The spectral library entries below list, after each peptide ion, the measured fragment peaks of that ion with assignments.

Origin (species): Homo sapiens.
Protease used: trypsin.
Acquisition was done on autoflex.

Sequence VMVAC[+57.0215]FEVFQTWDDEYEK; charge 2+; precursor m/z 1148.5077
BEGIN PEAKS
401.222=52% (b4)
552.286=18%
561.255=61% (b5)
579.254=27%
607.260=19% (y9²⁺)
734.312=18%
798.315=36% (y6)
837.349=63%
837.376=29% (b7)
838.365=44%
861.472=17%
911.912=26%
936.434=51% (b8)
948.888=27%
954.411=23%
983.904=22% (y15²⁺)
984.398=100% (y7)
985.388=27%
1020.989=20%
1025.972=44%
1033.448=25% (y16²⁺)
1033.938=48%
1034.954=28%
1083.490=33% (b9)
1084.502=50%
1085.446=81% (y8)
1123.024=18%
1139.488=18% (prec-H2O²⁺)
1140.495=47%
1150.480=18%
1150.500=48%
1150.542=67%
1151.057=21%
1211.542=31% (b10)
1213.492=39% (y9)
1213.531=20%
1214.523=37%
1360.554=24%
1360.583=21% (y10)
1361.571=52%
END PEAKS
Certainty: almost certain, 99%